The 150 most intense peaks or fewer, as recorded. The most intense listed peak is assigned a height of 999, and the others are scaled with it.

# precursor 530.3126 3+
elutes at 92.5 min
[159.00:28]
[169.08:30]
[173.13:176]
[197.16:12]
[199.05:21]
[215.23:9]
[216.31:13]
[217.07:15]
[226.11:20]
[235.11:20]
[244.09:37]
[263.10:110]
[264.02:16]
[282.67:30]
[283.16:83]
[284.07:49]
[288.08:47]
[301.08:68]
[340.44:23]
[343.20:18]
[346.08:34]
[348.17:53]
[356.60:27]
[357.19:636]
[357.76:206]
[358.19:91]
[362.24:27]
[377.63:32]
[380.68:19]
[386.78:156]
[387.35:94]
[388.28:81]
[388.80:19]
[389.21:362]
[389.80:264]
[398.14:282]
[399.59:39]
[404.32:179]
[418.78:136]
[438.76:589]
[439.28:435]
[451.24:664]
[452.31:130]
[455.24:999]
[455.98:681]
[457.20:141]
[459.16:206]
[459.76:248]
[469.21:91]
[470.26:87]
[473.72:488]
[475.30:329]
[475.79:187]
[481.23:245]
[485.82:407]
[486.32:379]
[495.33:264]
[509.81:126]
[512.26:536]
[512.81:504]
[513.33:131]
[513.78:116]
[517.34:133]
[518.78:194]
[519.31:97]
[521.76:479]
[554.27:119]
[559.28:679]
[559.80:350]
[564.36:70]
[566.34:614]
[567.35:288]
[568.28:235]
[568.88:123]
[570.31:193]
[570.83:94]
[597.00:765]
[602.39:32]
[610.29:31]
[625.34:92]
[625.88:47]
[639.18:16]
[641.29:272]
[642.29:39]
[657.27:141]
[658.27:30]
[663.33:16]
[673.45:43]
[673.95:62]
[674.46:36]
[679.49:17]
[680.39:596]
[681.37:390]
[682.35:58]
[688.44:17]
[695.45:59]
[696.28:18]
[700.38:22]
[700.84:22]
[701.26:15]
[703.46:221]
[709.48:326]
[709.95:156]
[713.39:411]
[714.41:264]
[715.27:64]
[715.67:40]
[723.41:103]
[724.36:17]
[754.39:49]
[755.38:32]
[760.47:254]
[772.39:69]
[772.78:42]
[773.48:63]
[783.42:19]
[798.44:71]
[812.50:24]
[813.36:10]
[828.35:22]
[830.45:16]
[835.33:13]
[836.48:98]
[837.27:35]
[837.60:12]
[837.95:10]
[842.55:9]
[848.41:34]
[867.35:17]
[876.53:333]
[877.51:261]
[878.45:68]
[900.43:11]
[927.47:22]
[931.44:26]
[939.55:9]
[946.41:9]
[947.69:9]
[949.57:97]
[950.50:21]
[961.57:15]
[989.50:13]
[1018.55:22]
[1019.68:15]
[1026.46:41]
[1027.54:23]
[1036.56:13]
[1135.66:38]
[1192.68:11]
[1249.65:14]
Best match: [TMTpro]-DFLPVFDK[TMTpro]
Chance of being right: 99%
Mods: a TMTpro tag on the N-terminus and a TMTpro tag on K8
Formula: C64[13C]14H119N11[15N]4O19
Calculated monoisotopic mass: 1587.9158 Da
Mass error: +0.1 ppm
Intensity explained: 29%
Bond coverage: 5 of 7
Protein: Uncharacterized protein (KY5_6373, A0A291QI48)
Location: 390-397
Measured neutral mass: 1587.916 Da
Residues whose order the peaks leave open: D1-L3
Marked peaks:
| m/z | ion |
|---|---|
| 455.24 | y5++ |
| 451.24 | y1 |
| 357.19 | y3++ |
| 566.34 | y2 |
| 680.39 | b3 |
| 438.76 | b5++ |
| 512.26 | b6++ or y6++ |
| 713.39 | y3 |
| 389.21 | b4++ |
| 876.53 | b5 |
| 570.31 | b7++ |
| 452.31 | y1 isotope |
| 695.45 | y3-H2O |
| 812.50 | y4 |
| 696.28 | y3-H2O isotope |
| 813.36 | y4 isotope |

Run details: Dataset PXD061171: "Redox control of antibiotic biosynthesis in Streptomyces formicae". Sample source (organism): Streptomyces formicae. Conditions of this sample: material: whole-cell biomass; medium: SFM agar; time: 5 days growth. Proteins were cut into peptides with trypsin. The spectra come from Orbitrap Eclipse, and fragmentation was by CID. Fragment tolerance: 0.5 m/z.